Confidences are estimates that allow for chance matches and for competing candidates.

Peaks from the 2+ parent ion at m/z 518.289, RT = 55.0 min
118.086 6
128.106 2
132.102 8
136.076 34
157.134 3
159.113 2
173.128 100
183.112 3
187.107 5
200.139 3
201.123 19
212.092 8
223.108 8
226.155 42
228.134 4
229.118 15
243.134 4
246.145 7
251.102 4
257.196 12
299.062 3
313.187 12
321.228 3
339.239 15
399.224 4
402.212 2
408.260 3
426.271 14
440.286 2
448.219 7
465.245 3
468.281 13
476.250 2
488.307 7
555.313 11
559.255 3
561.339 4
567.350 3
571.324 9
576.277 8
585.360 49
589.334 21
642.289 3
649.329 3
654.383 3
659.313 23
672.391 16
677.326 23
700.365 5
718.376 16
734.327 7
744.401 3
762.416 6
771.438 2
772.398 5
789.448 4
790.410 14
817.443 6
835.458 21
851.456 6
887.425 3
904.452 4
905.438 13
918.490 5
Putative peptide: SLYSPKIEV (confidence 99%)
PTMs: none
Theoretical neutral mass: 1034.5648 Da
Bond coverage: 6 of 8
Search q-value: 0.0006
Precursor neutral mass: 1034.563 Da
Fragment annotation:
118.086,y1
488.307,y4
585.360,y5
672.391,y6
835.458,y7
201.123,b2
789.448,b7
918.490,b8
229.118,y2-H2O
567.350,y5-H2O
654.383,y6-H2O
817.443,y7-H2O
183.112,b2-H2O
771.438,b7-H2O
173.128,a2
223.108,internal YS-CO
226.155,internal PK
243.134,internal IE
251.102,internal YS
313.187,internal SPK
339.239,internal PKI
426.271,internal SPKI
468.281,internal PKIE
476.250,internal YSPK
136.076,imm(Y)

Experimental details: The analysed material came from Homo sapiens. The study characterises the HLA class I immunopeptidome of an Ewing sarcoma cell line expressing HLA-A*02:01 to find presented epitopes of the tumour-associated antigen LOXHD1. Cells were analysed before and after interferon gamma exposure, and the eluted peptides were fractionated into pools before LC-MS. Conditions of this sample: run type: fraction series; strain: SK-N-MC expressing HLA-A*02:01; material: cells; health: Ewing sarcoma; treatment: untreated; extract: HLA class I peptides (bb7.2 immunoprecipitation); fraction: 10. Data were acquired on peptides that had not been treated with a protease. Spectra were acquired on Orbitrap Fusion.